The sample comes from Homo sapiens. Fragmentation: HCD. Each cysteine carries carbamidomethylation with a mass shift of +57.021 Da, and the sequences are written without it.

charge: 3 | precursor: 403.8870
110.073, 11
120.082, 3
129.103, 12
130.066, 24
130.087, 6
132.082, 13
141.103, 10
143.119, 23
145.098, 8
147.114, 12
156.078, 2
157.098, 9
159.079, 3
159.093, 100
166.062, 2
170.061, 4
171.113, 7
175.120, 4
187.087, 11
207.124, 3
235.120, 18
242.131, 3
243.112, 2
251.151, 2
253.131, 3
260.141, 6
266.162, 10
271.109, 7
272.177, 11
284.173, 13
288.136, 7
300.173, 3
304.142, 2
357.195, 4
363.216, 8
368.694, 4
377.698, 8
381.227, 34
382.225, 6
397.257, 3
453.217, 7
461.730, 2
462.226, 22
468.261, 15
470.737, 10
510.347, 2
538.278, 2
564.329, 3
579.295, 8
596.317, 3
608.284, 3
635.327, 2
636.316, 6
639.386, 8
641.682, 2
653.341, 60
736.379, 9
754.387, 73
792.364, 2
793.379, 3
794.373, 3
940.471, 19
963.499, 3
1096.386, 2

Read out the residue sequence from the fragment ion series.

Precursor m/z 403.8870 at 3+ works out to 1208.639 Da neutral mass.

Reading the y ions from the C-terminus, with water plus a proton (19.018) as the start:
y1 147.114: +128.096 = K
y2 284.173: +137.059 = H
y3 381.227: +97.054 = P
y4 468.261: +87.034 = S
y5 596.317: +128.056 = Q
y6 653.341: +57.024 = G
y7 754.387: +101.046 = T
y8 940.471: +186.084 = W
The gap from the last y ion to the whole peptide (MH+) is 269.18, which corresponds to a gap that may be L/I + R (this step gives no order)

Partial sequence: <269.18>WTGQSPHK.

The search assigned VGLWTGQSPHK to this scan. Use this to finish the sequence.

Gap 269.18 -> VGL (269.174)
Its calculated mass is 1208.630 Da, and the precursor gives 1208.639.

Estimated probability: 0.99
Annotated peaks: imm. H at 110.073, a2+ at 129.103, y1-NH3+ at 130.087, internal GL-CO at 143.119, y1+ at 147.114, b2+ at 157.098, internal TG at 159.079, imm. W at 159.093, internal GL at 171.113, internal PH-CO at 207.124, internal PH at 235.120, internal WT-CO at 260.141, y2-H2O+ at 266.162, internal LW-CO at 272.177, y2+ at 284.173, internal WT at 288.136, internal LW at 300.173, internal GLW at 357.195, y3-H2O+ at 363.216, y7-H2O++ at 368.694, y7++ at 377.698, y3+ at 381.227, y8-H2O++ at 461.730, y8-NH3++ at 462.226, y4+ at 468.261, y8++ at 470.737, y5-NH3+ at 579.295, y5+ at 596.317, y6-H2O+ at 635.327, y6-NH3+ at 636.316, y6+ at 653.341, y7-H2O+ at 736.379, y7+ at 754.387, y8+ at 940.471